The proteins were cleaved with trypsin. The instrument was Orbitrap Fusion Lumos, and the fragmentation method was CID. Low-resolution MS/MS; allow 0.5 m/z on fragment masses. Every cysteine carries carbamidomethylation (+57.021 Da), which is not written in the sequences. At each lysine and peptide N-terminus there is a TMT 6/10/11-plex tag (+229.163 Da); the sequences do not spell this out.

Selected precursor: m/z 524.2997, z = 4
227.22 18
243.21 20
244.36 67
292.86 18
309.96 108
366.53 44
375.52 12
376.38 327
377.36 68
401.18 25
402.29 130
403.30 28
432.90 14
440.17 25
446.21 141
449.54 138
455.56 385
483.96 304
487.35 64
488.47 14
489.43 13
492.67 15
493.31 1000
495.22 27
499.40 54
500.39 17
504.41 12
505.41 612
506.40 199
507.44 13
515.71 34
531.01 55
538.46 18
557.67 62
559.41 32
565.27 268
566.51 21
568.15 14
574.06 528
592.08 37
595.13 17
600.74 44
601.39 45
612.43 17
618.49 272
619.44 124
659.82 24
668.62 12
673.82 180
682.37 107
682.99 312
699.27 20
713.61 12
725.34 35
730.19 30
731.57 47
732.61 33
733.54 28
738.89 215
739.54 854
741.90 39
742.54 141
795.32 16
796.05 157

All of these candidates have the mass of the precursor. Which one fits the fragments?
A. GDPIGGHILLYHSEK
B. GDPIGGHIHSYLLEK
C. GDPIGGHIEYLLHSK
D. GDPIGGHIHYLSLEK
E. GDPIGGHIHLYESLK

The peptide is GDPIGGHIHSYLLEK (B). Matched b and y ions by option: 17 for A, 25 for B, 12 for C, 19 for D and 13 for E.

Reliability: 0.99
Explained peaks: 309.96 -> y3 2+; 376.38 -> y1; 377.36 -> y1 isotope; 402.29 -> b2; 403.30 -> b2 isotope; 455.56 -> b11 3+; 493.31 -> b12 3+; 499.40 -> b3; 500.39 -> b3 isotope; 505.41 -> y2; 506.40 -> y2 isotope; 557.67 -> b9 2+; 565.27 -> y13 3+; 574.06 -> b14 3+; 618.49 -> y3; 619.44 -> y3 isotope; 682.37 -> b11 2+; 731.57 -> y4; 738.89 -> b12 2+; 741.90 -> y11 2+